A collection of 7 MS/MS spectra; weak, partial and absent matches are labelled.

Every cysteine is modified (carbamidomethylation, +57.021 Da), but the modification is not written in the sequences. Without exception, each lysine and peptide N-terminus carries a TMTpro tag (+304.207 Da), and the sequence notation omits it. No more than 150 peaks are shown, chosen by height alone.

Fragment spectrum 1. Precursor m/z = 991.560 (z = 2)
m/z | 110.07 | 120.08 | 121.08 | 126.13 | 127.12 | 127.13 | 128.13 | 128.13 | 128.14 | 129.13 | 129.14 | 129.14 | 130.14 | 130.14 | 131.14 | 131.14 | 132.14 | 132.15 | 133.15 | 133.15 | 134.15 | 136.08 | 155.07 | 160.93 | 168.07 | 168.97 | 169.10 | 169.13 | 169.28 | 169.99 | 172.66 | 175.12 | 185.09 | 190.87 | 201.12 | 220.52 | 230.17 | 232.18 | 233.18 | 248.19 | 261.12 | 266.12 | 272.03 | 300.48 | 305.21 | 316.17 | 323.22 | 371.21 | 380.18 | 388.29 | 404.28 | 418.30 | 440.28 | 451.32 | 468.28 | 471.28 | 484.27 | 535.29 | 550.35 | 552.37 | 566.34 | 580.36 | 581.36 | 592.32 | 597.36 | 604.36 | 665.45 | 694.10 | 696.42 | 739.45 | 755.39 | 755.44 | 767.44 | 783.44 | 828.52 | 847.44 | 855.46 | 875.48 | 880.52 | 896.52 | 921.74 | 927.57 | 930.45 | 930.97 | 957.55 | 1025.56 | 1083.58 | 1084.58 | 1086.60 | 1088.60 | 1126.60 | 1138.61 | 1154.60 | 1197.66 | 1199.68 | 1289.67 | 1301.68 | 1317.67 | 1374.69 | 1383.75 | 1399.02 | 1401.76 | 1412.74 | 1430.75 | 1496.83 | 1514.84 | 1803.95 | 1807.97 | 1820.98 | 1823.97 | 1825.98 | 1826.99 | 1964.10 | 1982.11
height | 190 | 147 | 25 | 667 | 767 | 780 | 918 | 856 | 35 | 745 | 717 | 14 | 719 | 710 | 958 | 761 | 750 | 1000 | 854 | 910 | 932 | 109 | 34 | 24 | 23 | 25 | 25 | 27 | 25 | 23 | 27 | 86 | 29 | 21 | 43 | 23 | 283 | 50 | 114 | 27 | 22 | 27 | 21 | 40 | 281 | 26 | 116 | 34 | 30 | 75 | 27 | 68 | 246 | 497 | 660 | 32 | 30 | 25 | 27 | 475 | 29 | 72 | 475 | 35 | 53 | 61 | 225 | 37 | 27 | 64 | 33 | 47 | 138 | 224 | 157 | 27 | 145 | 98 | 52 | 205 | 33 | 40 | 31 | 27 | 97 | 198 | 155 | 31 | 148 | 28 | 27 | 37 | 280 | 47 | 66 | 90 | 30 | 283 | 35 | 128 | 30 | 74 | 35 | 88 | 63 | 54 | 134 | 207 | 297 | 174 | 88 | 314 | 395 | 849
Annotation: y1 451.32; y2 552.37; y3 665.45; y4 828.52; y5 957.55; y6 1086.60; y7 1199.68; y8 1401.76; y9 1514.84; b1 468.28; b2 581.36; b3 783.44; b4 896.52; b5 1025.56; b6 1154.60; b7 1317.67; b8 1430.75; y6-NH3++ 535.29; y8-H2O 1383.75; y9-H2O 1496.83; b8-H2O 1412.74; a1 440.28; a3 755.44; a6 1126.60; a7 1289.67; parent 1982.11; int LW[+15.9949] 316.17; imm Y 136.08; cleaved tag 305.21; tag reporter 126.13; tag reporter 127.12; tag reporter 127.13; tag reporter 128.13; tag reporter 128.13; tag reporter 128.14; tag reporter 129.13; tag reporter 129.14; tag reporter 129.14; tag reporter 130.14; tag reporter 130.14; tag reporter 131.14; tag reporter 131.14; tag reporter 132.14; tag reporter 132.15; tag reporter 133.15; tag reporter 133.15; tag reporter 134.15
Proposed peptides:
1. YLW[+15.9949]IEEYLTK: probable, 90%
Formula: C83[13C]14H146N14[15N]4O25
Monoisotopic mass: 1981.1058 Da
Share of listed intensity explained: 80%
Order not fixed by the main ion series: none

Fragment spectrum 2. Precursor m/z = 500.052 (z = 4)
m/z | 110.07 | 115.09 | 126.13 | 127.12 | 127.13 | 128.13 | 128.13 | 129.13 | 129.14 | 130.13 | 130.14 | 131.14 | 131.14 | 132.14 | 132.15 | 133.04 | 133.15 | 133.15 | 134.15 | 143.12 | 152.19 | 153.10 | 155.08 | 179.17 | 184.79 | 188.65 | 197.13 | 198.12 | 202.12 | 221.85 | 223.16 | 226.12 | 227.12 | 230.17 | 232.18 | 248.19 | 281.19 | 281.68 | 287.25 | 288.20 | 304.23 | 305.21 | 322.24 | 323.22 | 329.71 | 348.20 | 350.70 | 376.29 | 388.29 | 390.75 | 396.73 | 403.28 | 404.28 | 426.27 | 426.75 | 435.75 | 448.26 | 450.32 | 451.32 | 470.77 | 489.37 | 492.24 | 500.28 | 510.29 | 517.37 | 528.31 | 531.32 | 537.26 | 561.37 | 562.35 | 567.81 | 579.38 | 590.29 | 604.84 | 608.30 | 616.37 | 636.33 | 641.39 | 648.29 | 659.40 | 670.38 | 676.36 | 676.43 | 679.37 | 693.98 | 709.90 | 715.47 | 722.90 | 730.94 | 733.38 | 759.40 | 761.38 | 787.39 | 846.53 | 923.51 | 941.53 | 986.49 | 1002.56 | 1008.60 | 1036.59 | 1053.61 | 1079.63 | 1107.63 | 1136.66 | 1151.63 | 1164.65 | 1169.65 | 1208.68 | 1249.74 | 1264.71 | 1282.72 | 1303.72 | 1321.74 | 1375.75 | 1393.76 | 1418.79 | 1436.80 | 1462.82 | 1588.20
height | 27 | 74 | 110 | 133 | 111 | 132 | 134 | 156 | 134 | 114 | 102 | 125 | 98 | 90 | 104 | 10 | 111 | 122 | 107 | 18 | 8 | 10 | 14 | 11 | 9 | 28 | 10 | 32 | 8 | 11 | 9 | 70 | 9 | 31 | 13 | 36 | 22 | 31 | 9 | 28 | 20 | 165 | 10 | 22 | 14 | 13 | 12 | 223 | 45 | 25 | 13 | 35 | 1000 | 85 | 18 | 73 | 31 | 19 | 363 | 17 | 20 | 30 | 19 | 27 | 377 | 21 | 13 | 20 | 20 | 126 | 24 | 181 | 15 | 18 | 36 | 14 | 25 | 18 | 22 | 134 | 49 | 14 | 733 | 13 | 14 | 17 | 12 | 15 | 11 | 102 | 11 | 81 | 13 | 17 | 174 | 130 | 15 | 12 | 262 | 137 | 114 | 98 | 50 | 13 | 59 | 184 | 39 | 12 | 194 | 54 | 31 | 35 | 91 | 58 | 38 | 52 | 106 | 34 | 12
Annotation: y1 451.32; y2 579.38; y3 676.43; y5 846.53; y8 1169.65; y9 1282.72; b1 404.28; b2 517.37; b4 715.47; b9 1208.68; y2-H2O 561.37; y2-NH3 562.35; y2-NH3++ 281.68; y3-NH3 659.40; y8-H2O 1151.63; y9-H2O 1264.71; y11-H2O 1462.82; a1 376.29; a2 489.37; int PQ-CO 198.12; int PQ 226.12; cleaved tag 305.21; tag reporter 126.13; tag reporter 127.12; tag reporter 127.13; tag reporter 128.13; tag reporter 128.13; tag reporter 129.13; tag reporter 129.14; tag reporter 130.13; tag reporter 130.14; tag reporter 131.14; tag reporter 131.14; tag reporter 132.14; tag reporter 132.15; tag reporter 133.15; tag reporter 133.15; tag reporter 134.15; int PQ isotope 227.12
Proposed peptides:
1. VLPTIDLAGIPQK + an aluminium ion in place of three protons (+23.958 Da) (site open): probable, 90%

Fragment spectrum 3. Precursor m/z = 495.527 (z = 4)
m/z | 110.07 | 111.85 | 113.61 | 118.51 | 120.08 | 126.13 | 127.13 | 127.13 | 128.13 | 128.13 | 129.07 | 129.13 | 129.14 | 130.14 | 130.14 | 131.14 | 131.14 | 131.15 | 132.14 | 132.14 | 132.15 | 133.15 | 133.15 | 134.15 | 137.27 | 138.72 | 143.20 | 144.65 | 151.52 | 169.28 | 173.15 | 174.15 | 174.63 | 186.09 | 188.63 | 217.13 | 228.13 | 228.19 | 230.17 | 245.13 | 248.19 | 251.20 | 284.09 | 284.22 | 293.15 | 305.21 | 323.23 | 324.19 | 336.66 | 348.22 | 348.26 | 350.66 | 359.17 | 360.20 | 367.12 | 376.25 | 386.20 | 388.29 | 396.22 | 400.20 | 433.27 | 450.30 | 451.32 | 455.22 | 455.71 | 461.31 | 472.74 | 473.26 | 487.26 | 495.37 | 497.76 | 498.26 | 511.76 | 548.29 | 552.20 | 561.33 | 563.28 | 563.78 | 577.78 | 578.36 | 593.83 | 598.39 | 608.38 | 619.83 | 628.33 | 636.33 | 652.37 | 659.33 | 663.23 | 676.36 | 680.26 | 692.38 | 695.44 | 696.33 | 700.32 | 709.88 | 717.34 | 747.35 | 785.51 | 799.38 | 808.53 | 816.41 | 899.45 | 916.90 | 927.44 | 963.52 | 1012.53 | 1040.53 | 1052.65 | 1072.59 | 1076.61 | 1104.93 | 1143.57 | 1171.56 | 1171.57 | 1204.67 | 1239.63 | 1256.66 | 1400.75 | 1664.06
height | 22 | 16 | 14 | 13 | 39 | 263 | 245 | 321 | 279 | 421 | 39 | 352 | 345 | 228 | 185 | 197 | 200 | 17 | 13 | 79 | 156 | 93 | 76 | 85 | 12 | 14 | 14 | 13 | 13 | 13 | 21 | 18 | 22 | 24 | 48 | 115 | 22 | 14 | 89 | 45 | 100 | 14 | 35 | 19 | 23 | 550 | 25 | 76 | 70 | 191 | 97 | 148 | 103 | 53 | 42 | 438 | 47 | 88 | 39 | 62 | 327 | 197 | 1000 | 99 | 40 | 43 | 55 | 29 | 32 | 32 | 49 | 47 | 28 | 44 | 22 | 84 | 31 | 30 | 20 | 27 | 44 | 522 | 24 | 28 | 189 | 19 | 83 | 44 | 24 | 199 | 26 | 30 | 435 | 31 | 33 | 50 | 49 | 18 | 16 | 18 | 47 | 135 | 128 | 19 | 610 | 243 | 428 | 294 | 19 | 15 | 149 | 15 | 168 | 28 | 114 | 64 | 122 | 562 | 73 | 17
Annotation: y1 451.32; y2 598.39; y3 695.44; y3++ 348.22; y4 808.53; y6 1052.65; y9++ 709.88; b1 376.25; b2 433.27; b3 561.33; b4 700.32; b5 799.38; b6 927.44; b7 1040.53; b8 1171.57; y9-H2O 1400.75; a1 348.26; a6 899.45; a7 1012.53; a8 1143.57; int GQ 186.09; int PF-CO 217.13; int VQ 228.13; int PF 245.13; int QD[+23.9581]V 367.12; imm F 120.08; cleaved tag 305.21; tag reporter 126.13; tag reporter 127.13; tag reporter 127.13; tag reporter 128.13; tag reporter 128.13; tag reporter 129.13; tag reporter 129.14; tag reporter 130.14; tag reporter 130.14; tag reporter 131.14; tag reporter 131.14; tag reporter 131.15; tag reporter 132.14; tag reporter 132.14; tag reporter 132.15; tag reporter 133.15; tag reporter 133.15; tag reporter 134.15
Proposed peptides:
1. AGQDVQIMIPFK and an aluminium ion in place of three protons (+23.958 Da), position not fixed by the fragments: probable, 90%

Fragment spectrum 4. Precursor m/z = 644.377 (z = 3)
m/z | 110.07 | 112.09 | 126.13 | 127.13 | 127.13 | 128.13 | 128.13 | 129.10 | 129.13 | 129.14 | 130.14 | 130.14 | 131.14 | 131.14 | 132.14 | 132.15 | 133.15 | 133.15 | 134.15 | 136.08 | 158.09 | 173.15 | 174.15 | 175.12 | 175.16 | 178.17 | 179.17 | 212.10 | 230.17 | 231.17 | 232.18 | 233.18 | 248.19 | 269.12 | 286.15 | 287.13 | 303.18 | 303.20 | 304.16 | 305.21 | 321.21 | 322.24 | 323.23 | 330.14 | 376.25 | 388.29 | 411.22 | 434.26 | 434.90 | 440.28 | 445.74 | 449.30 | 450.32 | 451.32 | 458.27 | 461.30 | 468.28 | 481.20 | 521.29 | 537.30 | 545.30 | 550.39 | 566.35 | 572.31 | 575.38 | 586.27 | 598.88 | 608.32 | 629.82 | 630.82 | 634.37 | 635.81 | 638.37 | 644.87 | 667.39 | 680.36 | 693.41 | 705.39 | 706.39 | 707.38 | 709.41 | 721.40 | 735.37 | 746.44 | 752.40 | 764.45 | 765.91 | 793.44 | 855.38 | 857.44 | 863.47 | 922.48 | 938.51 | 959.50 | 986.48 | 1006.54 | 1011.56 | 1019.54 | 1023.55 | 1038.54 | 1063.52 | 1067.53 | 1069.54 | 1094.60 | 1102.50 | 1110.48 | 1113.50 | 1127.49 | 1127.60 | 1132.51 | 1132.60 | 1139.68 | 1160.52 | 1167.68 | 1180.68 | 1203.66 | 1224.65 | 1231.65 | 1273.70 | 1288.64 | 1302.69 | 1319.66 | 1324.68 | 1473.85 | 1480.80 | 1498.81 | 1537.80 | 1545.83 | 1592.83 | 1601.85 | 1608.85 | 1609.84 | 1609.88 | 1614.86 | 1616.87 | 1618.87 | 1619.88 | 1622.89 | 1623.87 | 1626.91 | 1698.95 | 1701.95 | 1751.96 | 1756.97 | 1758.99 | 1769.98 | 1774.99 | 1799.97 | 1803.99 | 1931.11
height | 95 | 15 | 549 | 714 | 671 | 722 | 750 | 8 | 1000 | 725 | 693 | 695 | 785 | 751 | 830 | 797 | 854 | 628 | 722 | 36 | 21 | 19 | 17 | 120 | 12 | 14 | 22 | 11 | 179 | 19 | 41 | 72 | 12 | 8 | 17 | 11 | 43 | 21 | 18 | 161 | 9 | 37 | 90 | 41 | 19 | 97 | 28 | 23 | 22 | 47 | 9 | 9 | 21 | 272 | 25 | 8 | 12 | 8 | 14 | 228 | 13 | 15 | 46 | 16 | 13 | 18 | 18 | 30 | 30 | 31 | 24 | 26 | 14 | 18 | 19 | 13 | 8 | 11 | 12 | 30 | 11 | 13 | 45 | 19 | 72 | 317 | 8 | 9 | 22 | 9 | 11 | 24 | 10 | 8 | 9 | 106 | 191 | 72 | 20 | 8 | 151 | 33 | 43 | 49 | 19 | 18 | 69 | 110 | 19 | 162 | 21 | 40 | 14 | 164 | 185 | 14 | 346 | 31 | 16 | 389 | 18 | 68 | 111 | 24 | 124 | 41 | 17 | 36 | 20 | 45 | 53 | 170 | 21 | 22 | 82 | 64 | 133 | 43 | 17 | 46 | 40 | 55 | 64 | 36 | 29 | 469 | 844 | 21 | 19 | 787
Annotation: y1 451.32; y2 566.35; y3 667.39; y4 764.45; y5++ 598.88; y8 1473.85; b1 458.27; b3 572.31; b4 735.37; b5 1167.68; b8 1480.80; y4-H2O 746.44; a4 707.38; a5 1139.68; parent-H2O+++ 638.37; parent 1931.11; imm H 110.07; imm Y 136.08; cleaved tag 305.21; tag reporter 126.13; tag reporter 127.13; tag reporter 127.13; tag reporter 128.13; tag reporter 128.13; tag reporter 129.13; tag reporter 129.14; tag reporter 130.14; tag reporter 130.14; tag reporter 131.14; tag reporter 131.14; tag reporter 132.14; tag reporter 132.15; tag reporter 133.15; tag reporter 133.15; tag reporter 134.15
Proposed peptides:
1. H[+15.9949]GGYKPTDK: possible, 40%

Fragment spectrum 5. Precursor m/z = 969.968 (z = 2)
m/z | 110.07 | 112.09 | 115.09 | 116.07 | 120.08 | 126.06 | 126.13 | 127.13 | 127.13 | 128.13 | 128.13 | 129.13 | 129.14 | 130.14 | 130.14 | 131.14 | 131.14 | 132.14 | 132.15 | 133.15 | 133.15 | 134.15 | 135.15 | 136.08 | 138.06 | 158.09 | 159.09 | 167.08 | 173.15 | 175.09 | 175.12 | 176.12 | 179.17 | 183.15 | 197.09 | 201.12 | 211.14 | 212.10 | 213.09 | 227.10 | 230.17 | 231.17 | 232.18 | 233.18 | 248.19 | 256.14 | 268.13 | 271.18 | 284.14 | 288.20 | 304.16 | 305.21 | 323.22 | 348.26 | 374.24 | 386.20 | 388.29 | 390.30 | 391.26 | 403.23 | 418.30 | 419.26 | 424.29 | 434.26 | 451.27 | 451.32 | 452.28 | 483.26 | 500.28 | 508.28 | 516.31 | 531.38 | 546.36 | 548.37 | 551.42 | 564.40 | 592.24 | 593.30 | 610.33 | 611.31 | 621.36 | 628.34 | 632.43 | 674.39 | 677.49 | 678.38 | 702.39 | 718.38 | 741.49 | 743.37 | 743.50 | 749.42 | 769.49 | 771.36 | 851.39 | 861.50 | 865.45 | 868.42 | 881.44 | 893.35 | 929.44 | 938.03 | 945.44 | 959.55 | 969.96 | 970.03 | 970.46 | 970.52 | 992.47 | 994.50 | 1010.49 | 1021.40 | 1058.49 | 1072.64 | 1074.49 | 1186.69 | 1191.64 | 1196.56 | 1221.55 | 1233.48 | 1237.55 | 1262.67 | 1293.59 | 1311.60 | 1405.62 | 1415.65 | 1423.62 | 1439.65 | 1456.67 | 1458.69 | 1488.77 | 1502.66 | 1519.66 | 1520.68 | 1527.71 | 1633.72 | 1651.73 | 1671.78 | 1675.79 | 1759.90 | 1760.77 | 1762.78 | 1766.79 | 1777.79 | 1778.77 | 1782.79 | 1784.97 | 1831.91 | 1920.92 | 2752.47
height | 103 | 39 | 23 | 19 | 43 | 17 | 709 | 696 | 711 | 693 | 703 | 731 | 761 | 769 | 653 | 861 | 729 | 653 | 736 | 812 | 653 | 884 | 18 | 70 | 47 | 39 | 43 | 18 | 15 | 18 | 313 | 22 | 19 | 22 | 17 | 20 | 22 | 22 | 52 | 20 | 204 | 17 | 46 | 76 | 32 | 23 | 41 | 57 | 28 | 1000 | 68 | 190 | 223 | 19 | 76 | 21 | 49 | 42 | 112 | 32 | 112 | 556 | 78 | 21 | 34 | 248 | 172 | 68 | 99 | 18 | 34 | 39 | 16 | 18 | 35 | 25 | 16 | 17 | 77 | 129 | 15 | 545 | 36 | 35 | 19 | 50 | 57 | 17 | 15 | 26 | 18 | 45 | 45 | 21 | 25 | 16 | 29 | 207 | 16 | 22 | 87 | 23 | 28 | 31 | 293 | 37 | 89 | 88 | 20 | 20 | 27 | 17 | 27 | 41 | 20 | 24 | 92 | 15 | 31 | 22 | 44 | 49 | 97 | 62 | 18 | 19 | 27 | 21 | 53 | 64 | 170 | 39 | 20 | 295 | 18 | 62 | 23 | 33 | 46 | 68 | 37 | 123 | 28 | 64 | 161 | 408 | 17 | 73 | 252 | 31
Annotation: y1 175.12; y2 288.20; y3 403.23; y4 500.28; y5 628.34; y6 743.37; y7 945.44; y8 1074.49; y9 1237.55; y10 1423.62; y11 1520.68; b1 419.26; b2 516.31; b3 702.39; b4 865.45; b5 994.50; b6 1196.56; b7 1311.60; b8 1439.65; b10 1651.73; y1-NH3 158.09; y2-NH3 271.18; y3-NH3 386.20; y4-NH3 483.26; y5-H2O 610.33; y5-NH3 611.31; y10-H2O 1405.62; y11-H2O 1502.66; b7-H2O 1293.59; b10-H2O 1633.72; a1 391.26; a3 674.39; parent++ 969.96; int PD 213.09; int PW-CO 256.14; int PW 284.14; int PWYEW[+15.9949]D 893.35; imm R-NH3 112.09; imm Y 136.08; imm W 159.09; cleaved tag 305.21; tag reporter 126.13; tag reporter 127.13; tag reporter 127.13; tag reporter 128.13; tag reporter 128.13; tag reporter 129.13; tag reporter 129.14; tag reporter 130.14; tag reporter 130.14; tag reporter 131.14; tag reporter 131.14; tag reporter 132.14; tag reporter 132.15; tag reporter 133.15; tag reporter 133.15; tag reporter 134.15; tag reporter 135.15; y1 isotope 176.12; parent++ isotope 970.46
Proposed peptides:
1. NPWYEW[+15.9949]DQPDLR: likely, 70%

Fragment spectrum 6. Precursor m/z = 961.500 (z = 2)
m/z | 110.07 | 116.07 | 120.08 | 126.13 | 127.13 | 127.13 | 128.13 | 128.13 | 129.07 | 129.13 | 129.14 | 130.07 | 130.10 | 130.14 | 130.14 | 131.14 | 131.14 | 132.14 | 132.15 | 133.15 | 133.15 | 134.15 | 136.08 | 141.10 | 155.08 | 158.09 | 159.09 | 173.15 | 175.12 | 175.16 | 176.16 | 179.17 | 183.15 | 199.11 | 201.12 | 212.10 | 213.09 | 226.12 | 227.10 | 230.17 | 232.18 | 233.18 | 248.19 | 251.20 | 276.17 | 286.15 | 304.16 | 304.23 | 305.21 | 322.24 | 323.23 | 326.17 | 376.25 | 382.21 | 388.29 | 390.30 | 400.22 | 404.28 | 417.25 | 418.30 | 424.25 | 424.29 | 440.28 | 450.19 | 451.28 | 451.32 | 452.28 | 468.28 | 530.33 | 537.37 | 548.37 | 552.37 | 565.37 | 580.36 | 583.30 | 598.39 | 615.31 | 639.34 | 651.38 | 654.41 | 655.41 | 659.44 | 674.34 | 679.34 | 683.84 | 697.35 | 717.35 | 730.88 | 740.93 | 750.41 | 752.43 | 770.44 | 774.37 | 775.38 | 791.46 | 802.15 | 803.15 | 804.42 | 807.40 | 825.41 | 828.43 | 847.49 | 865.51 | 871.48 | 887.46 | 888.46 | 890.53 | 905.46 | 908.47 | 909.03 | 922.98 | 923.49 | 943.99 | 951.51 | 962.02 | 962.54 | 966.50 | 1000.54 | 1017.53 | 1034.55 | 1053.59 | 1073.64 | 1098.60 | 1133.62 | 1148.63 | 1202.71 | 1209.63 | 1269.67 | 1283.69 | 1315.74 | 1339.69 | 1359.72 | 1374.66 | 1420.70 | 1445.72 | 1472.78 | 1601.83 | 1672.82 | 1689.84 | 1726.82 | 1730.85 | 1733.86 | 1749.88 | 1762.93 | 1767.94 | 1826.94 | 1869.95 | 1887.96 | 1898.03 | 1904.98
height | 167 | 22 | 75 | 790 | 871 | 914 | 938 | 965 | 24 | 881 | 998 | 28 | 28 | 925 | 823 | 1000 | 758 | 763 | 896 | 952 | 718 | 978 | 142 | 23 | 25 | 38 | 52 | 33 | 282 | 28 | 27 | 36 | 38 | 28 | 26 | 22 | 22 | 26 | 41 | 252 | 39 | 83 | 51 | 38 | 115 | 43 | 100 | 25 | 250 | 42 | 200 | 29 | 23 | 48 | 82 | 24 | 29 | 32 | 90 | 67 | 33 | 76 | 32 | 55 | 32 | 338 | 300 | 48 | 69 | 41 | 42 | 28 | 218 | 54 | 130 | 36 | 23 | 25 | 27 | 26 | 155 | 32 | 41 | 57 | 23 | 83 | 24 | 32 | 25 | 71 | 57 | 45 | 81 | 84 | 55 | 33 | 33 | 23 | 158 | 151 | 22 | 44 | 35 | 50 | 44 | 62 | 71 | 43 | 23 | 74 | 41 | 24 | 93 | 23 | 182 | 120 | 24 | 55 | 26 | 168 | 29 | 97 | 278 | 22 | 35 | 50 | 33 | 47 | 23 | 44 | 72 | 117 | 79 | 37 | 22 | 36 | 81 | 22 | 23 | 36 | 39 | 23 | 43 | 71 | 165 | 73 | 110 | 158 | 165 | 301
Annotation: no ion series assigned
Proposed peptides: unassigned

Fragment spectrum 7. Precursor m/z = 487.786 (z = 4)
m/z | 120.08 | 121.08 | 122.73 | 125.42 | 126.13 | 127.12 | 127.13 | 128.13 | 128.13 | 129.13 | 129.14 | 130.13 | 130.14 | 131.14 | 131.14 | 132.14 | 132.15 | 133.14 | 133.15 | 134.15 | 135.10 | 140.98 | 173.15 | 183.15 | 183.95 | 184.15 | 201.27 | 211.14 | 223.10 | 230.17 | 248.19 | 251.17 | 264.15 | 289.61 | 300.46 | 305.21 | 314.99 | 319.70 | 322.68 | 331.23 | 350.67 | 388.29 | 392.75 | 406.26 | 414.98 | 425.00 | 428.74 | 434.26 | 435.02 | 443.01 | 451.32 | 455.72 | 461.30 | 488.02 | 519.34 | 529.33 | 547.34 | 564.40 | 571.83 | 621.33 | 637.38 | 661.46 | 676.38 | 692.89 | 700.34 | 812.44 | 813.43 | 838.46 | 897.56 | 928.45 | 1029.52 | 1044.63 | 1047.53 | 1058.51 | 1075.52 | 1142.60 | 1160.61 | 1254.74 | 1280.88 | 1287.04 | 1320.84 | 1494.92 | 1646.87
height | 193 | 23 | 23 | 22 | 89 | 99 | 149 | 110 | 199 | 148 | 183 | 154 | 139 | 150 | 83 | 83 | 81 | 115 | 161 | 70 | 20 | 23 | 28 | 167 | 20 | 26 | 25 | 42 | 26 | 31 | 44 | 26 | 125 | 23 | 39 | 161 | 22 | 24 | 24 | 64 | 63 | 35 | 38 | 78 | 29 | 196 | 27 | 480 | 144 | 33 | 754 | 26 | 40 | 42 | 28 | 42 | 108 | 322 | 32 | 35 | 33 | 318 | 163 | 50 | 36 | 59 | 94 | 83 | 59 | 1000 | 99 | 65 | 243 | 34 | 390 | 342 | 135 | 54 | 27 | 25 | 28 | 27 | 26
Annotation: y1 451.32; y2 564.40; y3 661.46; y3++ 331.23; b1 434.26; b2 547.34; b3 700.34; b4 813.43; b5 928.45; b6 1075.52; b2-H2O 529.33; a1 406.26; a2 519.34; a6 1047.53; int PL-CO 183.15; int PL 211.14; imm F 120.08; cleaved tag 305.21; tag reporter 126.13; tag reporter 127.12; tag reporter 127.13; tag reporter 128.13; tag reporter 128.13; tag reporter 129.13; tag reporter 129.14; tag reporter 130.13; tag reporter 130.14; tag reporter 131.14; tag reporter 131.14; tag reporter 132.14; tag reporter 132.15; tag reporter 133.14; tag reporter 133.15; tag reporter 134.15; imm F isotope 121.08; int PL-CO isotope 184.15
Proposed peptides:
1. EIELDFIVPLK with an aluminium ion in place of three protons (+23.958 Da); the site is not settled: probable, 90%

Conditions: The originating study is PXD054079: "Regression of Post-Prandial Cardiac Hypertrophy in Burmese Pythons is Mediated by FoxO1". This one is from Python bivittatus. Proteins were proteolysed with trypsin. Data acquired on Q Exactive HF-X. Multiply charged fragments may be listed at their singly charged m/z, since the data were charge-deconvoluted.